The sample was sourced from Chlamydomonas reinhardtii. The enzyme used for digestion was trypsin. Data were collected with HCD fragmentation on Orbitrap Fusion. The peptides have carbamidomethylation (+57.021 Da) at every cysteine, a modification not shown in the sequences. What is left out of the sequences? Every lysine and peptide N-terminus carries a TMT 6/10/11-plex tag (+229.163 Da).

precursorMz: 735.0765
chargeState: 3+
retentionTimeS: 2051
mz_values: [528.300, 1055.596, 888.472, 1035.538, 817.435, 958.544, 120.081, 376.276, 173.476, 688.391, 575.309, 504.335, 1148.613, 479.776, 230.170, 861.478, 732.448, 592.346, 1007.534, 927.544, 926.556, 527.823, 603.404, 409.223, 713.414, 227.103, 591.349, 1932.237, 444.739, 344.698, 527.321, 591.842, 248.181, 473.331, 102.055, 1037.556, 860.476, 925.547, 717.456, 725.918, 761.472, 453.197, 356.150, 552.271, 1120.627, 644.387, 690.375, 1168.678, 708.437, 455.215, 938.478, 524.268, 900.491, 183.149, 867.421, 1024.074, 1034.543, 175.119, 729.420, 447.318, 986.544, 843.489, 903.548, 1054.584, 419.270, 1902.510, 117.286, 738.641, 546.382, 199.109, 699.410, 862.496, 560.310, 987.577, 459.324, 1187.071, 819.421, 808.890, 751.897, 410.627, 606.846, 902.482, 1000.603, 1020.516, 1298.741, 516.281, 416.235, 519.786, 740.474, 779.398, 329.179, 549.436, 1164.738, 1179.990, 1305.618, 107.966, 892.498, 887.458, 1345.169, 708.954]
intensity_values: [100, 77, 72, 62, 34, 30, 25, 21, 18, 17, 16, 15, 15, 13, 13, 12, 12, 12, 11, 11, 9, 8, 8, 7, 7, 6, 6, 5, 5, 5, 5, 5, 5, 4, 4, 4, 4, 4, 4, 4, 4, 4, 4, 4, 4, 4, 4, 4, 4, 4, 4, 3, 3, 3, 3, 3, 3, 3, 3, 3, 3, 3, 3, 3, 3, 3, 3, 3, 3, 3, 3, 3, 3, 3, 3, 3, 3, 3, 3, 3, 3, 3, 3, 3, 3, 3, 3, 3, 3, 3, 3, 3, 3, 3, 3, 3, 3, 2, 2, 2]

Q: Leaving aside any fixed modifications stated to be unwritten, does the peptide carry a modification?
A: The answer is no.

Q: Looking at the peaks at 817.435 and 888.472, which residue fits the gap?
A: The separation is 71.037, consistent with alanine (A) at residue mass 71.037.

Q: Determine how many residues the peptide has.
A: A total of 15 residues.

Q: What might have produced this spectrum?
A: {"DMVIEAFIPPEEVQK": 0.99}

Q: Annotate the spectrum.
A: imm(E) at 102.055 | imm(F) at 120.081 | internal PE-28 at 199.109 | internal PE at 227.103 | tag ion at 230.170 | y1 at 376.276 | internal PPEE at 453.197 | internal PEEV at 455.215 | y6^2 at 479.776 | y2 at 504.335 | y7-17^2 at 519.786 | y7^2 at 528.300 | internal PPEEV at 552.271 | b3 at 575.309 | y3 at 603.404 | b4 at 688.391 | y4 at 732.448 | b5 at 817.435 | a6 at 860.476 | b6 at 888.472 | y6 at 958.544 | b7 at 1035.538 | y7 at 1055.596 | a8 at 1120.627 | b8 at 1148.613 | y8 at 1168.678

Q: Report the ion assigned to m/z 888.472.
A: m/z 888.472 is due to b6, that is, the first 6 residues (DMVIEA), charge 1+.

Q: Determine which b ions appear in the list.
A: b3, b4, b5, b6, b7 and b8.

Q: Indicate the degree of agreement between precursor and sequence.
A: m/z (calc) = 735.0743; error = +2.9 ppm.